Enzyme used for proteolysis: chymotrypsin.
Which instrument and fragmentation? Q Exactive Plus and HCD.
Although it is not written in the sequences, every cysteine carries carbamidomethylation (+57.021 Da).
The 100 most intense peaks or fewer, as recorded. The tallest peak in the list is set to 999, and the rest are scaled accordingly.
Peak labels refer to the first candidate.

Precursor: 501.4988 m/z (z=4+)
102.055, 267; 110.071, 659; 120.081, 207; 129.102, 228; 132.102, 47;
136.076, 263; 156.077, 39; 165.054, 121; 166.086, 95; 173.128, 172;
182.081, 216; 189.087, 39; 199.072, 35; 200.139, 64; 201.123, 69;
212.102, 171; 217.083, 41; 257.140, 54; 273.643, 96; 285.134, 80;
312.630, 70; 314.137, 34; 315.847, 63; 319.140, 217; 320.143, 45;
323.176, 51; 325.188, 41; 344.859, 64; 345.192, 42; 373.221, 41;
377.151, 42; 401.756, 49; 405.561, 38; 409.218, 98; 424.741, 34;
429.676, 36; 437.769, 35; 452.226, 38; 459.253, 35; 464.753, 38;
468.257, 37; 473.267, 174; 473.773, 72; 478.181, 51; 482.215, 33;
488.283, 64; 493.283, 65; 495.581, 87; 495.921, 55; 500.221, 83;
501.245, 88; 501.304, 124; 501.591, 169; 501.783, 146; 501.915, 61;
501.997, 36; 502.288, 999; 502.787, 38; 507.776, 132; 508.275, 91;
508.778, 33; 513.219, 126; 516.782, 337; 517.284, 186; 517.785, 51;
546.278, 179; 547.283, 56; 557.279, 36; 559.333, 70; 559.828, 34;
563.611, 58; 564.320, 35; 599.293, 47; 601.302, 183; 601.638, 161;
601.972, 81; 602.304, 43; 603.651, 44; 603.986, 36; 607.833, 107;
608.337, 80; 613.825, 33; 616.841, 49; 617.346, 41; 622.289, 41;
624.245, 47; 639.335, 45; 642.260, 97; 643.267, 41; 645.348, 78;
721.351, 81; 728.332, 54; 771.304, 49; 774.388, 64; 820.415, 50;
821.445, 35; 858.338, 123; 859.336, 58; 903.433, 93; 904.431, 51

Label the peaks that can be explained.
102.055 = imm. E, 110.071 = imm. H, 136.076 = imm. Y, 173.128 = int. SI-CO, 182.081 = y1+, 189.087 = int. SE-CO, 199.072 = int. SE-H2O, 201.123 = int. SI, 212.102 = b2+, 217.083 = int. SE, 312.630 = y5-H2O++, 315.847 = b8+++, 319.140 = y2+, 320.143 = y2+ iso1, 325.188 = b3+, 344.859 = b9+++, 345.192 = b9+++ iso1, 377.151 = y6-H2O++, 429.676 = y7++, 464.753 = b8-NH3++, 473.267 = b8++, 473.773 = b8++ iso1, 507.776 = b9-H2O++, 508.275 = b9-H2O++ iso1, 508.778 = b9-H2O++ iso2, 513.219 = y4+, 516.782 = b9++, 517.284 = b9++ iso1, 517.785 = b9++ iso2, 564.320 = b10-H2O++, 607.833 = b11-H2O++, 608.337 = b11-H2O++ iso1, 616.841 = b11++, 617.346 = b11++ iso1, 624.245 = y5-H2O+, 642.260 = y5+, 643.267 = y5+ iso1, 771.304 = y6+, 774.388 = b14++, 858.338 = y7+, 859.336 = y7+ iso1

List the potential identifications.
1. PNIVRLHDSISEEGHHY (99%)

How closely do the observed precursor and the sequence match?
Theory gives m/z 501.4987; the error is then +0.2 ppm.

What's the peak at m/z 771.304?
Assignment for m/z 771.304: y6+, i.e. the last 6 residues (EEGHHY), charge 1+.